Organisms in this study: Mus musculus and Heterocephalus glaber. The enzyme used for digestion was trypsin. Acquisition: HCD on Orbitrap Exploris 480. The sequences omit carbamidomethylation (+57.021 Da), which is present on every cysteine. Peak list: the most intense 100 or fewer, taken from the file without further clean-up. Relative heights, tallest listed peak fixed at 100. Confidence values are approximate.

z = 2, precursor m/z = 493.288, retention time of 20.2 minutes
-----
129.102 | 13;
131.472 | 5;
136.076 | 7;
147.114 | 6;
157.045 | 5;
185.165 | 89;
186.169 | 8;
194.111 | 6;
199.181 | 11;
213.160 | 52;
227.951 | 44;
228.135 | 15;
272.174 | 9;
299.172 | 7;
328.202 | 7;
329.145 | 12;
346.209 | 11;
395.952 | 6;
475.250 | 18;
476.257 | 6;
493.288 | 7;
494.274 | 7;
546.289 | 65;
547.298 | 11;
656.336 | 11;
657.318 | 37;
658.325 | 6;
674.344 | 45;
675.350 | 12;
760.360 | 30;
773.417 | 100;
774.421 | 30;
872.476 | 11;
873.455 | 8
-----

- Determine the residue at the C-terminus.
  It is lysine (K).

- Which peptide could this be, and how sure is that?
  LVVQAEQAK
Confidence in the match: 0.99

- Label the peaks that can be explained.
  y1 = 147.11; y3 = 346.21; y4 = 475.25; y5 = 546.29; y6 = 674.34; y7 = 773.42; y8 = 872.48; b2 = 213.16; y1-H2O = 129.10; y6-H2O = 656.34; y6-NH3 = 657.32; a2 = 185.17; parent++ = 493.29; VQ internal = 228.14; VQA internal = 299.17; QAE internal = 329.15; a2 isotope = 186.17; y4 isotope = 476.26; y6-NH3 isotope = 658.33; y6 isotope = 675.35; y7 isotope = 774.42

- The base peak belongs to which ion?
  m/z 773.417 is y7: the last 7 residues (VQAEQAK), charge 1+.

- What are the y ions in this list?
  y1, y3, y4, y5, y6, y7 and y8.